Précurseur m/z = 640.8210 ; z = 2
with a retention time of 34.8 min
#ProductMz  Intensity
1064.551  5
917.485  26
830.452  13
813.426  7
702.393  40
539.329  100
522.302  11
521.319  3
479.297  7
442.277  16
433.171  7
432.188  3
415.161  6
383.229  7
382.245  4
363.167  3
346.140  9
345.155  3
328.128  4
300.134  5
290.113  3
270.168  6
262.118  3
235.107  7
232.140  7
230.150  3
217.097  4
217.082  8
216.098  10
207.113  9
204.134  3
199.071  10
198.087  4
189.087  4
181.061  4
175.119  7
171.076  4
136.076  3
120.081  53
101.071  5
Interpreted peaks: 101.07 = immonium Q, 120.08 = immonium F, 136.08 = immonium Y, 175.12 = y1, 189.09 = a2, 198.09 = SQ-H2O internal, 199.07 = b2-H2O, 207.11 = SF-CO internal, 216.10 = SQ internal, 217.08 = b2, 217.10 = SF-H2O internal, 232.14 = y2, 235.11 = SF internal, 270.17 = y5²⁺, 345.16 = FSQ-H2O internal, 346.14 = b3-H2O, 363.17 = FSQ internal, 433.17 = b4-H2O, 442.28 = y4, 522.30 = y5-NH3, 539.33 = y5, 702.39 = y6, 813.43 = y7-NH3, 830.45 = y7, 917.49 = y8, 1064.55 = y9
Assignment: ESFSQYPPLGR
Assignment confidence: 0.99
PTMs: none | Monoisotopic mass: 1279.6197 Da | Share of listed intensity explained: 87% | Taxon: Homo sapiens | Observed mass: 1279.627 Da | Order not shown by the fragments: E1-S2, P8-L9

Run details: Species of origin: Homo sapiens. Experimental condition: clinical group: histologically normal; time: adult; material: heart; extract: basic reversed-phase peptide fractionation; method: basic reversed-phase fractionation, LTQ Orbitrap Velos; fraction: 03. Fragmentation | HCD.